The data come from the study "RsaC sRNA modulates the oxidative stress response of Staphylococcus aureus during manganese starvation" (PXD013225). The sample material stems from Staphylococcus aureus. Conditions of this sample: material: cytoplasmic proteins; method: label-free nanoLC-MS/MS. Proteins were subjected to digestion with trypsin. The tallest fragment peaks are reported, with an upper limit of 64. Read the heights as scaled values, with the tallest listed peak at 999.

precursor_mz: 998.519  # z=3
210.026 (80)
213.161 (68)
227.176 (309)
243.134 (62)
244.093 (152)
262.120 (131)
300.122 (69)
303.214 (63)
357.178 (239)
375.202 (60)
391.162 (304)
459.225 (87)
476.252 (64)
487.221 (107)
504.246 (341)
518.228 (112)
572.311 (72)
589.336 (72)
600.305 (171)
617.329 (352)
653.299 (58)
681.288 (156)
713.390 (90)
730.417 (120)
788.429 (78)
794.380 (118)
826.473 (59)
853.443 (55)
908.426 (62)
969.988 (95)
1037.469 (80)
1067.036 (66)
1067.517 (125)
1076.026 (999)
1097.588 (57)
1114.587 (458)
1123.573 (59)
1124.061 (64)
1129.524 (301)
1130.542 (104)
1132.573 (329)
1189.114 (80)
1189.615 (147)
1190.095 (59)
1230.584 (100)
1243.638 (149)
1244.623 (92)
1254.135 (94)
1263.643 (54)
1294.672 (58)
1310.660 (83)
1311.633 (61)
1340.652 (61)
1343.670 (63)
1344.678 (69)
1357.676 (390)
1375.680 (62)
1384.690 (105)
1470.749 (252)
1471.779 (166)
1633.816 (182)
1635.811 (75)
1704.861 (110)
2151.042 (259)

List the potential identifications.
IIFNEIIPDSFAYINEPTQENLERK, fairly high

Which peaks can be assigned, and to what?
227.176	b2
243.134	EI internal
244.093	NE internal
262.120	FN internal
300.122	PDS internal
303.214	y2
357.178	NEI internal
375.202	IFN internal
391.162	FNE internal
504.246	IFNE internal
518.228	PDSFA internal
589.336	a5
600.305	b5-NH3
617.329	b5
681.288	PDSFAY internal
713.390	b6-NH3
730.417	b6
788.429	y6
826.473	b7-NH3
969.988	y16++
1067.036	y18-H2O++
1067.517	y18-NH3++
1076.026	y18++
1114.587	y9
1123.573	y19-H2O++
1124.061	y19-NH3++
1132.573	y19++
1189.114	y20++
1189.615	y20++ iso1
1243.638	y10
1244.623	y21-H2O++
1310.660	y22++
1340.652	y11-NH3
1343.670	b12-NH3
1344.678	b12-NH3 iso1
1357.676	y11
1375.680	y23-NH3++
1470.749	y12
1633.816	y13
1704.861	y14
2151.042	y18